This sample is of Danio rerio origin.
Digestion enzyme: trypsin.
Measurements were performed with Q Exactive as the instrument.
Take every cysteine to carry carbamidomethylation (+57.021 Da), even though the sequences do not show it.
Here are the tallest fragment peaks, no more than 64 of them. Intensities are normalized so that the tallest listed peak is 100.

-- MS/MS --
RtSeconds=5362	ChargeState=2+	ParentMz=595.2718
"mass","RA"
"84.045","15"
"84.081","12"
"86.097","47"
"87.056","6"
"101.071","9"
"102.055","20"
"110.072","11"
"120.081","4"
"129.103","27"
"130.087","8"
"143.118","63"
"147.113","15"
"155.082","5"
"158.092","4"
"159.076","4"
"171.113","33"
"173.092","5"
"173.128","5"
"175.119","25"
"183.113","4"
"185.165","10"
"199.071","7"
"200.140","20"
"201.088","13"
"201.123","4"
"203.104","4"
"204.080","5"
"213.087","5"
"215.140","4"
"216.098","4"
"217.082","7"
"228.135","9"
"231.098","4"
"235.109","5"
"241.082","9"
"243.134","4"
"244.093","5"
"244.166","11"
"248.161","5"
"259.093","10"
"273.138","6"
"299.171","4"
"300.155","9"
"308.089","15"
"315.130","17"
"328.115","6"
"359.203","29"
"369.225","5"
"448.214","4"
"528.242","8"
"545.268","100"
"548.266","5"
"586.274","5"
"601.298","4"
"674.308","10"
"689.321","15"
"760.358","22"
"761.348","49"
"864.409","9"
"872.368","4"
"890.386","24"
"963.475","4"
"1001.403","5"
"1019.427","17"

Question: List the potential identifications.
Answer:
* GLEESEPGSER	99%

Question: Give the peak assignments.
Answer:
84.05,imm(E-H2O)
86.10,imm(L/I)
102.06,imm(E)
143.12,a2
155.08,int. PG
158.09,y1-NH3
171.11,b2
175.12,y1
199.07,int. ES-H2O
215.14,int. LE-CO
217.08,int. ES
231.10,int. EE-CO
241.08,int. EE-H2O
243.13,int. LE
259.09,int. EE
273.14,y5^2+
300.16,b3
448.21,y4
528.24,y5-NH3
545.27,y5
674.31,y6
761.35,y7
872.37,y8-H2O
890.39,y8
1019.43,y9

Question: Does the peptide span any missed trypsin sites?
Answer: None were missed.

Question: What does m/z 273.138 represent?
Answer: Peak m/z 273.138 -> y5^2+: the last 5 residues (PGSER), charge 2+.

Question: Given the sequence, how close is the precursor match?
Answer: The deviation from the calculated m/z of 595.2702 is +2.7 ppm.

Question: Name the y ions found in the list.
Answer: y1, y4, y5, y6, y7, y8 and y9.